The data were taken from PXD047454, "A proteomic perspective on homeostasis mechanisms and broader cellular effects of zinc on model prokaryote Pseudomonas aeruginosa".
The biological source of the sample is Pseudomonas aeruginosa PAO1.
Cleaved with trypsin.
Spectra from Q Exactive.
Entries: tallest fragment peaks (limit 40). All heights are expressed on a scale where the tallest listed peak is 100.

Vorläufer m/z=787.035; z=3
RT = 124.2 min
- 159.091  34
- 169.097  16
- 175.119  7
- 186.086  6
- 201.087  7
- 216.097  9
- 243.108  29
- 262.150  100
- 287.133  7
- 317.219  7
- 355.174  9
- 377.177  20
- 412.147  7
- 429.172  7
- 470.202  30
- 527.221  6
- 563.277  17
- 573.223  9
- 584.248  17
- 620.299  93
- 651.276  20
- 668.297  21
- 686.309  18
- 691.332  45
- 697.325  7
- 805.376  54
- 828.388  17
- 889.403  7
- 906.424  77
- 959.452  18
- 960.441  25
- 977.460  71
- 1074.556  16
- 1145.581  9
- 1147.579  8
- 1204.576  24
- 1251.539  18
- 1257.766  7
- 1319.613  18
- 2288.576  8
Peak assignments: W immonium 159.091; int(PA) 169.097; y1 175.119; int(NA) 186.086; int(TN) 216.097; b3 243.108; y2 262.150; int(ATN) 287.133; int(PAW) 355.174; y3 377.177; b5-17 412.147; b5 429.172; int(PAWD) 470.202; int(PAWDG) 527.221; y5 563.277; b7 573.223; int(PAWDGG) 584.248; y6 620.299; b8-18 668.297; b8 686.309; y7 691.332; y8 805.376; y17-18^2 828.388; y9-17 889.403; y9 906.424; y10-18 959.452; y10-17 960.441; y10 977.460; b14-18 1251.539; y14 1319.613
Proposed peptide: AGNADGSIPAWDGGLATNAGSVDSR, probability 99%
Modified residues: none; Formula: C97H151N31O38; Intensity explained: 88%; Bonds covered: 14 of 24; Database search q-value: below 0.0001; Protein: Uncharacterized protein PA3922 (PA3922, Q9HX91); Species: Pseudomonas aeruginosa; Neutral mass: 2358.083 Da; Residues the ladder does not order: A1-N3, A4-D5, G6-S7, P9-W11, D12-L15, S21-V22